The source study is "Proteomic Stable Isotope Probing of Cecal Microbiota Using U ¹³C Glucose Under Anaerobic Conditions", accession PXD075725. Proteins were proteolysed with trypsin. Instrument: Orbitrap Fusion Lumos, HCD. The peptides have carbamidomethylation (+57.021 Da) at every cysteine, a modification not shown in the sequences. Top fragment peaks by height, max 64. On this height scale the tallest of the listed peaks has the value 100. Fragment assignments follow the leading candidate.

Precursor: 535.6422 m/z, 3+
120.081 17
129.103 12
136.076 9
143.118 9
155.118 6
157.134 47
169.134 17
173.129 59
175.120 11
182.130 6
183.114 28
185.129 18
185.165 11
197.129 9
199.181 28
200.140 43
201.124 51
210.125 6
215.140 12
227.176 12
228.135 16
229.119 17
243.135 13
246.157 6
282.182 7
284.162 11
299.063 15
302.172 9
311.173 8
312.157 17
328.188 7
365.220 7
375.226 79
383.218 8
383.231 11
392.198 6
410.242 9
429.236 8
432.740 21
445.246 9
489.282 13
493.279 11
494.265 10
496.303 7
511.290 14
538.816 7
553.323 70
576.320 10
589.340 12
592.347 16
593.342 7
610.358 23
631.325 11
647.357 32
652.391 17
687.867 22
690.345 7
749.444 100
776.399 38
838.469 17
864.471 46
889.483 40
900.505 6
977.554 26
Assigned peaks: int PV-CO at 169.134 | int VT-CO at 173.129 | y1 at 175.120 | int VT-H2O at 183.114 | int PV at 197.129 | a2 at 200.140 | int VT at 201.124 | b2-H2O at 210.125 | b2 at 228.135 | int ID at 229.119 | y2 at 246.157 | int TVT-H2O at 284.162 | int TVT at 302.172 | b3-H2O at 311.173 | b3-NH3 at 312.157 | int VID at 328.188 | y7++ at 375.226 | y3 at 383.218 | b4-H2O at 410.242 | int TVID at 429.236 | y8++ at 432.740 | y9++ at 489.282 | y4 at 496.303 | b5-H2O at 511.290 | y10++ at 538.816 | y5 at 553.323 | y11++ at 589.340 | b6-H2O at 610.358 | y6 at 652.391 | y7 at 749.444 | b8-H2O at 838.469 | y8 at 864.471 | y9 at 977.554
Call: QVTVTVIDPVGLHAR 0.99
Molecular formula: C71H121N21O21 | Mass error: +0.1 ppm | Explained intensity: 63% | Measured neutral mass: 1603.905 Da | Residues whose order the peaks leave open: Q1-V2, T3-V4